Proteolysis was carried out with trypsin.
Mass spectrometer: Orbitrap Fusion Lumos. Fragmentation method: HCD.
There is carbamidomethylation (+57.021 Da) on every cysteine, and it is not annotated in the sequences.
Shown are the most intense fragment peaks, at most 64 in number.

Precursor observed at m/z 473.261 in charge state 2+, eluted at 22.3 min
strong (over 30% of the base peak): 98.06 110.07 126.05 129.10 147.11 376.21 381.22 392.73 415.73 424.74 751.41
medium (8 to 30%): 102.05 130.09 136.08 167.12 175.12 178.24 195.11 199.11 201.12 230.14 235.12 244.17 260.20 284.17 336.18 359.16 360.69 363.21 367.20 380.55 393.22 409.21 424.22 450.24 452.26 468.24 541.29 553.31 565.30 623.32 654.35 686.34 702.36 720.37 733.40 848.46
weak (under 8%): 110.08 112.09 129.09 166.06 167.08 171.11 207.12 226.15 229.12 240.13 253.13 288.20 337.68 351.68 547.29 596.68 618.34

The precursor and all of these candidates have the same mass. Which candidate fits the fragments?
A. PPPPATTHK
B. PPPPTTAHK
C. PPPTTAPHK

The peptide is PPPTTAPHK (C).

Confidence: 0.99
Peak identities: y(7) 751.41; y(8)²⁺ 424.74; y(1)-H2O 129.10; y(3) 381.22; y(1) 147.11; y(7)²⁺ 376.21; y(8)-H2O²⁺ 415.73; immonium H 110.07; internal PH 235.12; y(8) 848.46; y(6) 654.35; y(1)-NH3 130.09; b(2) 195.11; y(7)-H2O 733.40; internal PPTTA 468.24; b(6) 565.30; y(3)-H2O 363.21; y(7)-H2O²⁺ 367.20; a(2) 167.12; y(5) 553.31; internal PT 199.11; y(4) 452.26; y(2) 284.17; internal PH-CO 207.12; b(6)-H2O 547.29; internal PT-CO 171.11